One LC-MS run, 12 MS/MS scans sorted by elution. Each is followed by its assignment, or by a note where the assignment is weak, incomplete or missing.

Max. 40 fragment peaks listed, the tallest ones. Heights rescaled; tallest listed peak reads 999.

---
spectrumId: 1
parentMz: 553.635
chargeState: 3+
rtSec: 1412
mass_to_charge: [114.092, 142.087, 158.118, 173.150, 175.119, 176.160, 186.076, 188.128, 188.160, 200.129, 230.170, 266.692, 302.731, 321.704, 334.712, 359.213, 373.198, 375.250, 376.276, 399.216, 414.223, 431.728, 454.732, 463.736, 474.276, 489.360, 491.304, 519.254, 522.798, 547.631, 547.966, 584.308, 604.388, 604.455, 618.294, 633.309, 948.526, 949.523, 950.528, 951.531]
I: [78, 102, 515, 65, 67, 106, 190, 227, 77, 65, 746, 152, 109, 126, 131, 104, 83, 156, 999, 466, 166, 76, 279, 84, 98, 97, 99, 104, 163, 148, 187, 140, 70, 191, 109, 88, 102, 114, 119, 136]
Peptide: (tmt)-K(tmt)DGEEIDK(tmt) with a calcium ion in place of two protons (+37.947 Da) (unlocalised)
Confidence in the match: very likely
Fragment ions: 230.170 tag ion | 376.276 y_1 | 454.732 b_4-H2O++ | 463.736 b_4++ | 474.276 y_2-NH3 | 491.304 y_2 | 519.254 b_5-H2O++ | 547.631 precursor-H2O+++ | 547.966 precursor-NH3+++ | 604.388 y_3 | 633.309 b_7-H2O++

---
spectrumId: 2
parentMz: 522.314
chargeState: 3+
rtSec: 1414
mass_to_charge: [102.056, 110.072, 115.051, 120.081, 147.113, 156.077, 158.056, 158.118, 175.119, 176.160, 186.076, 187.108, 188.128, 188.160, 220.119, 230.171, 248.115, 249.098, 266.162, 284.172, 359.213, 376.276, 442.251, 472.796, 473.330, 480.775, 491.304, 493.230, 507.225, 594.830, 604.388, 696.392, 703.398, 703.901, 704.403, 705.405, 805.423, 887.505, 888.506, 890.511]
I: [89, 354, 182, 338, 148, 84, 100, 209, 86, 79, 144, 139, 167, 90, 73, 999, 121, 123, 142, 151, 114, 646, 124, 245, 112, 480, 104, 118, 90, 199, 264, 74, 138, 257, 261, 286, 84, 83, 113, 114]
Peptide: (tmt)-EK(tmt)EDLDK(tmt) as its M+1 isotope
Confidence in the match: very likely
Matched intensity: 37% | Residues whose order the peaks leave open: K2-D4
Fragment ions: 102.056 E immonium | 230.171 tag ion | 359.213 b_1 | 376.276 y_1 | 480.775 b_4++ | 491.304 y_2 | 594.830 b_6++ | 604.388 y_3

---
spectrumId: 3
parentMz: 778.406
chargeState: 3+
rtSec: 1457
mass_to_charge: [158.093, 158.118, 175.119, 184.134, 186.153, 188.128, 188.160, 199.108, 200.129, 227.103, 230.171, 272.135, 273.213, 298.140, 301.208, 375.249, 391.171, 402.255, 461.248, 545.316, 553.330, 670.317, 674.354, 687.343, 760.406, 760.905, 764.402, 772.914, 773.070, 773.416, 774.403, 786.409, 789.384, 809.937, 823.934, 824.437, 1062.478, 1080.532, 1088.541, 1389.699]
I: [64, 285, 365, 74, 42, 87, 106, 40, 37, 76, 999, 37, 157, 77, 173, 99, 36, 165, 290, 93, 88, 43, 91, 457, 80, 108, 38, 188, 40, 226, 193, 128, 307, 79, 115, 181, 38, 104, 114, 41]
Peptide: (tmt)-ATE(me)EDGSEQK(tmt)VPEATNR
Confidence in the match: very likely
Matched intensity: 76% | Residues whose order the peaks leave open: G6-E8, Q9-K10, P12-E13, A14-N16
Fragment ions: 158.093 y_1-NH3 | 175.119 y_1 | 199.108 int. PE-CO | 227.103 int. PE | 230.171 tag ion | 272.135 y_2-NH3 | 273.213 a_1 | 298.140 int. PEA | 301.208 b_1 | 402.255 b_2 | 461.248 y_4 | 545.316 b_3 | 670.317 y_6-NH3 | 674.354 b_4 | 687.343 y_6 | 764.402 y_12-NH3++ | 772.914 y_12++ | 773.416 y_12++ M+1 | 774.403 b_10++ | 786.409 y_7 | 789.384 b_5 | 823.934 b_11++ | 824.437 b_11++ M+1 | 1062.478 b_8

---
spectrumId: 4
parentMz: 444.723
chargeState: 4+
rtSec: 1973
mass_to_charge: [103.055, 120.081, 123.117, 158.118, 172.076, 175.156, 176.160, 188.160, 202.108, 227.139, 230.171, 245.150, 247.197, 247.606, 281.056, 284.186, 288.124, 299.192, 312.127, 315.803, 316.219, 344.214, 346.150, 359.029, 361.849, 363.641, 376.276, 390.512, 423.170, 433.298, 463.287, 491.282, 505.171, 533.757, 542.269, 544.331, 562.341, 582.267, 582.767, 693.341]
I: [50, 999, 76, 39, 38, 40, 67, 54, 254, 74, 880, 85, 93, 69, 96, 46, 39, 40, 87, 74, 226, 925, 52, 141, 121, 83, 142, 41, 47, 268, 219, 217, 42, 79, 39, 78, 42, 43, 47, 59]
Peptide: (tmt)-NFSDNQLQEGK(tmt) with a calcium ion in place of two protons (+37.947 Da) (unlocalised)
Confidence in the match: very likely
Fragment ions: 120.081 F immonium | 230.171 tag ion | 316.219 a_1 | 344.214 b_1 | 376.276 y_1 | 433.298 y_2 | 463.287 a_2 | 491.282 b_2 | 533.757 y_7-NH3++ | 542.269 y_7++ | 693.341 b_4

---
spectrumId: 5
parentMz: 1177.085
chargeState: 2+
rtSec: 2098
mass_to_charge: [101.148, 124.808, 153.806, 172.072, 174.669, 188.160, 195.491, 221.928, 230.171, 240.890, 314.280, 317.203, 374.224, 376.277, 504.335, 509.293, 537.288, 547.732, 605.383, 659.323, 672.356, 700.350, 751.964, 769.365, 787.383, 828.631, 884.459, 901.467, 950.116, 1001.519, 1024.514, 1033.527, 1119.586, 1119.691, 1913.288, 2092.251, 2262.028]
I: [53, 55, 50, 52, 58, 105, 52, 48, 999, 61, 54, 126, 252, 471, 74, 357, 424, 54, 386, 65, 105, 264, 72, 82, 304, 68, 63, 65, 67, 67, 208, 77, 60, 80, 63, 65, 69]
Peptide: (tmt)-SGYYSLTAENSSGSDTQK(tmt)
Confidence in the match: near certain
Matched intensity: 69% | Residues whose order the peaks leave open: L6-T7, A8-D15
Fragment ions: 230.171 tag ion | 317.203 b_1 | 374.224 b_2 | 376.277 y_1 | 504.335 y_2 | 509.293 a_3 | 537.288 b_3 | 605.383 y_3 | 672.356 a_4 | 700.350 b_4 | 787.383 b_5 | 1001.519 b_7

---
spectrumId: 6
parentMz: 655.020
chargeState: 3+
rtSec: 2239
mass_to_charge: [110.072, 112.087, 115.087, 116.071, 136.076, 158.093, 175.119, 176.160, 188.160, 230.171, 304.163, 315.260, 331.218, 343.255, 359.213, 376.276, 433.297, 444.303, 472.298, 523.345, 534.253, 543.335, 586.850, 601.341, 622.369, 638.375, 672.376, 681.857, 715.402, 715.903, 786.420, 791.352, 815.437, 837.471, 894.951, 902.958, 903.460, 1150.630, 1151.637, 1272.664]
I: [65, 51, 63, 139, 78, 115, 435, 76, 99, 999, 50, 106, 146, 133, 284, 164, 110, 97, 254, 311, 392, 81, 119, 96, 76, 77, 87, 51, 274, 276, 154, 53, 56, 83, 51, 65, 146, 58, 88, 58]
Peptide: (tmt)-LEEAE(me)K(tmt)AADE(me)SER
Confidence in the match: likely
Also possible: (tmt)-LEEAE(me)K(tmt)AADESE(me)R (long shot)
The fragments leave the site open.
Fragment ions, assuming the first: 112.087 R-NH3 immonium | 158.093 y_1-NH3 | 175.119 y_1 | 230.171 tag ion | 304.163 y_2 | 315.260 a_1 | 343.255 b_1 | 444.303 a_2 | 472.298 b_2 | 534.253 y_4 | 586.850 b_6++ | 601.341 b_3 | 622.369 b_7++ | 672.376 b_4 | 681.857 y_10++ | 715.402 b_9++ | 715.903 b_9++ M+1 | 791.352 y_7 | 815.437 b_5

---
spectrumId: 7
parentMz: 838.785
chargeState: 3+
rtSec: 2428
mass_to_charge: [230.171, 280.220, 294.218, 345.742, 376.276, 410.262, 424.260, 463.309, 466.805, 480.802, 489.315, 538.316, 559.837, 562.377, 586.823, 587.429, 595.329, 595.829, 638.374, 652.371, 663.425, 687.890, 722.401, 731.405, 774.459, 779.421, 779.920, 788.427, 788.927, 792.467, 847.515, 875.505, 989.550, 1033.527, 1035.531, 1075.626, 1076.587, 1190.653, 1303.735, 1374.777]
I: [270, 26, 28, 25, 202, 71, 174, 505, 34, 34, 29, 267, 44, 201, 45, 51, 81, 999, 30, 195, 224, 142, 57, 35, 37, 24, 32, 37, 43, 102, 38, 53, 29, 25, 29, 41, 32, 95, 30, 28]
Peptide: (tmt)-K(tmt)MEIDDLASNM(ox)ETVSK(tmt)
Confidence in the match: near certain
Matched intensity: 92% | Residues whose order the peaks leave open: M2-E3
Fragment ions: 230.171 tag ion | 294.218 b_1++ | 376.276 y_1 | 424.260 b_3++ | 463.309 y_2 | 480.802 b_4++ | 538.316 b_5++ | 562.377 y_3 | 586.823 b_6-H2O++ | 587.429 b_1 | 595.829 b_6++ | 652.371 b_7++ | 663.425 y_4 | 687.890 b_8++ | 722.401 b_9-H2O++ | 731.405 b_9++ | 774.459 y_5-H2O | 779.421 b_10-H2O++ | 779.920 b_10-NH3++ | 788.427 b_10++ | 788.927 b_10++ M+1 | 792.467 y_5 | 847.515 b_3 | 875.505 y_6-CH4SO | 989.550 y_7-CH4SO | 1035.531 y_7-H2O | 1075.626 b_5 | 1076.587 y_8-CH4SO | 1190.653 b_6 | 1303.735 b_7 | 1374.777 b_8

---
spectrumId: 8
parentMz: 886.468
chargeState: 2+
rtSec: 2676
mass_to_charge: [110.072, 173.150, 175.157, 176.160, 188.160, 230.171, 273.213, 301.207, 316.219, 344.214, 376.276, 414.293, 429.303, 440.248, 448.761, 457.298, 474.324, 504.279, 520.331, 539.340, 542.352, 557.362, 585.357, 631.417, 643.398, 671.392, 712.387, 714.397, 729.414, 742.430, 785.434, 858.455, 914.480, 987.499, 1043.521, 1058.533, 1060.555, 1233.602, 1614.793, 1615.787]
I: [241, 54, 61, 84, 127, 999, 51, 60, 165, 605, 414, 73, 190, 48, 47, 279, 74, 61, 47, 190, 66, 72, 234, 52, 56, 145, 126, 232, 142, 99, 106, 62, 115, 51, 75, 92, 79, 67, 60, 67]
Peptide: (tmt)-NLQEAEEW(kyn)YK(tmt)
Confidence in the match: very likely
Matched intensity: 72% | Residues whose order the peaks leave open: none
Fragment ions: 230.171 tag ion | 316.219 a_1 | 344.214 b_1 | 376.276 y_1 | 429.303 a_2 | 457.298 b_2 | 539.340 y_2 | 557.362 a_3 | 585.357 b_3 | 712.387 y_3-NH3 | 714.397 b_4 | 729.414 y_3 | 785.434 b_5 | 858.455 y_4 | 914.480 b_6 | 987.499 y_5 | 1043.521 b_7 | 1058.533 y_6 | 1233.602 b_8

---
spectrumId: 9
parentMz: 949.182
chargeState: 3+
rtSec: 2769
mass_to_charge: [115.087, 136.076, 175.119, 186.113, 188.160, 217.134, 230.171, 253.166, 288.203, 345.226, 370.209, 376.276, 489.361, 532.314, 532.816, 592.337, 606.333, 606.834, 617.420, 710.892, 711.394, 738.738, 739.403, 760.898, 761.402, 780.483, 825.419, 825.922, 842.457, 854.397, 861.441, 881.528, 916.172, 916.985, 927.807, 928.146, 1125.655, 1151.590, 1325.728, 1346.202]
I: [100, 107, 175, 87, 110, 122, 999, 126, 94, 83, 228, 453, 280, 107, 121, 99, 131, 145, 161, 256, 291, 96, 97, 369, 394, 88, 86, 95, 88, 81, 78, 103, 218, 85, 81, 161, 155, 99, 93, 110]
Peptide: (tmt)-LRPGSGGEK(succ)PPDEAPFTYQLK(tmt)
Confidence in the match: long shot
Fragment ions: 136.076 Y immonium | 230.171 tag ion | 376.276 y_1 | 489.361 y_2 | 606.333 b_9++ | 606.834 b_9++ M+1 | 617.420 y_3 | 760.898 b_12++ | 761.402 b_12++ M+1 | 780.483 y_4 | 825.419 b_13++ | 825.922 b_13++ M+1 | 881.528 y_5 | 1125.655 y_7 | 1325.728 y_9

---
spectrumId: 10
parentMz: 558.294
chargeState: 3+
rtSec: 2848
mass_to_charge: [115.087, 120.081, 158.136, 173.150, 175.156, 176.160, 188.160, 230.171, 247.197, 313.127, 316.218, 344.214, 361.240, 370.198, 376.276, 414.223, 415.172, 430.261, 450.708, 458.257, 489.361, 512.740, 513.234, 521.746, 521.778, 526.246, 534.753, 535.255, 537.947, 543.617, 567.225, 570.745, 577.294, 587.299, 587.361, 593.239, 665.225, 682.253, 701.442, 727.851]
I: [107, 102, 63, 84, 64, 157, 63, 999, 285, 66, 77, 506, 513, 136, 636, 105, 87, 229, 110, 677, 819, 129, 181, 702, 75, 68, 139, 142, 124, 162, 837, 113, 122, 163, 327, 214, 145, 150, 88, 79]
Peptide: (tmt)-NNEFTVPDLK(tmt) plus a calcium ion in place of two protons (+37.947 Da), site not determined
Confidence in the match: very likely
Fragment ions: 120.081 F immonium | 230.171 tag ion | 316.218 a_1 | 344.214 b_1 | 370.198 y_4++ | 376.276 y_1 | 430.261 a_2 | 458.257 b_2 | 489.361 y_2 | 587.299 b_3

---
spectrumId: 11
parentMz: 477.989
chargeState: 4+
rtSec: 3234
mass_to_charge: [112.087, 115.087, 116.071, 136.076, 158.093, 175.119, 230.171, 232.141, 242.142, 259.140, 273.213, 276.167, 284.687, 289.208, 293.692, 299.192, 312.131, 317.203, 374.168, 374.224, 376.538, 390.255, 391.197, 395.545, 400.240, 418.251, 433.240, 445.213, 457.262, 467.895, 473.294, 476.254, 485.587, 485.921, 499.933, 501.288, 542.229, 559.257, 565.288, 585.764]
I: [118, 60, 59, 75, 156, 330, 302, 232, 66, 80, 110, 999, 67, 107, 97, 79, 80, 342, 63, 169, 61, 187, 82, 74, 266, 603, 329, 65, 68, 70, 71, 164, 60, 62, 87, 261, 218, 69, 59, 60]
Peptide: (tmt)-STM(ox)INYLLGLEDTR with a potassium ion in place of a proton (+37.956 Da) (unlocalised)
Confidence in the match: very likely
Fragment ions: 112.087 R-NH3 immonium | 136.076 Y immonium | 158.093 y_1-NH3 | 175.119 y_1 | 230.171 tag ion | 259.140 y_2-NH3 | 276.167 y_2 | 289.208 a_1 | 317.203 b_1 | 374.168 y_3-NH3 | 390.255 a_2 | 391.197 y_3 | 400.240 b_2-H2O | 418.251 b_2 | 501.288 b_3-CH4SO | 565.288 b_3

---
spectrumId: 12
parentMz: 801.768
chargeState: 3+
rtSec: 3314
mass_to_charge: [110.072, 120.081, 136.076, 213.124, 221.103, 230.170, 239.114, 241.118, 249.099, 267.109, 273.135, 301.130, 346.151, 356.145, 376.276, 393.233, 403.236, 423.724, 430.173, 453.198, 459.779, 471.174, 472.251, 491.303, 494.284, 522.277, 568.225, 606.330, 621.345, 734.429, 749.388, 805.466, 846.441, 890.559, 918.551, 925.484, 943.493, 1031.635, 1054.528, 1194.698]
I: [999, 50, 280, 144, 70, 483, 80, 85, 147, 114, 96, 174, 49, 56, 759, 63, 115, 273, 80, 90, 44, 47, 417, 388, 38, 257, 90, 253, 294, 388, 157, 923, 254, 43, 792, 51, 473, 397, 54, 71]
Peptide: (tmt)-YEVLALLYHEPPE(me)DDK(tmt)
Confidence in the match: very likely
Matched intensity: 97% | Residues whose order the peaks leave open: H9-E10
Fragment ions: 110.072 H immonium | 136.076 Y immonium | 213.124 int. PE(me)-CO | 230.170 tag ion | 239.114 int. HE-CO | 241.118 int. PE(me) | 249.099 int. HE-H2O | 267.109 int. HE | 273.135 int. YH-CO | 301.130 int. YH | 356.145 int. PE(me)D | 376.276 y_1 | 393.233 b_1 | 423.724 y_5++ | 430.173 int. YHE | 453.198 int. PPE(me)D | 471.174 int. PE(me)DD | 472.251 y_6++ | 491.303 y_2 | 494.284 a_2 | 522.277 b_2 | 568.225 int. PPE(me)DD | 606.330 y_3 | 621.345 b_3 | 734.429 b_4 | 749.388 y_4 | 805.466 b_5 | 846.441 y_5 | 890.559 a_6 | 918.551 b_6 | 925.484 y_6-H2O | 943.493 y_6 | 1031.635 b_7 | 1054.528 y_7-H2O | 1194.698 b_8

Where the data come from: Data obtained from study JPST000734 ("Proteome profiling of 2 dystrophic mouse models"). The sample was prepared from Mus musculus. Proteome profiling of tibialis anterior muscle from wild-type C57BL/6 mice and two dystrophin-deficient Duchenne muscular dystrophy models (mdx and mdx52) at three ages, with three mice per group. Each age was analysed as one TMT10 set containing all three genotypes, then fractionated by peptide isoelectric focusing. Conditions of this sample: strain: C57BL/6 background; material: tibialis anterior muscle; health: mixed: healthy and Duchenne muscular dystrophy models; time: 80 weeks of age; multiplexed genotypes: wild type, mdx, mdx52 (3 mice each); fraction: IEF fraction 40. The digestion used trypsin. Precursors were fragmented using HCD; instrument: Q Exactive.